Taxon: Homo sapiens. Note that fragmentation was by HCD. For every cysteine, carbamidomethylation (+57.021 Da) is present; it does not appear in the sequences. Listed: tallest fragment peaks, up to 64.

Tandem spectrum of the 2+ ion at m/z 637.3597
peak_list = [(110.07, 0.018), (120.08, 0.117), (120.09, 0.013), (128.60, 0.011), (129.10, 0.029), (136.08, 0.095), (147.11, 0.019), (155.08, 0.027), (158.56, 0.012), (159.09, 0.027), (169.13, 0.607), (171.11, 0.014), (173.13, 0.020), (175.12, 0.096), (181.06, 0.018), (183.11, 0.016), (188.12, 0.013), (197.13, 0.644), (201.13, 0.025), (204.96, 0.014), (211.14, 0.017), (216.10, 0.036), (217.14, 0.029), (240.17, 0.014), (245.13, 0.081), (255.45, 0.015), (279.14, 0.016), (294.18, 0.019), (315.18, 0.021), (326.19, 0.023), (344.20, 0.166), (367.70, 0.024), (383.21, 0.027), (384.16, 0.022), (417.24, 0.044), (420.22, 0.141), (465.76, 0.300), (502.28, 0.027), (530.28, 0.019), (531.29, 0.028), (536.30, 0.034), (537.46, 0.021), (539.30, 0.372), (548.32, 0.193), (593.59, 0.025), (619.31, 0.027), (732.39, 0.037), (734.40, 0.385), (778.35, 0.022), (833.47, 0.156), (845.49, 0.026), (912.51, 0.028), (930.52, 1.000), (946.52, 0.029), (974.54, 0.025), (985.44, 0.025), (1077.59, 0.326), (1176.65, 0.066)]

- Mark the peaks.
  y1 175.12, y4 420.22, y5 548.32, y6 734.40, y6++ 367.70, y7 833.47, y8 930.52, y8++ 465.76, y9 1077.59, y9++ 539.30, b2 197.13, b3 344.20, y2-NH3 245.13, y5-NH3 531.29, y8-H2O 912.51, b3-H2O 326.19, a2 169.13, int. WK 315.18, int. PVW 383.21, imm(F) 120.08, imm(W) 159.09

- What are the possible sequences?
  PVFPVWKASSR 99%

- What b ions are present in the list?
  b2 and b3.

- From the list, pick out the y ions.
  y1, y4, y5, y6, y7, y8 and y9.

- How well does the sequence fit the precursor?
  Expected m/z 637.3562; deviation +5.5 ppm.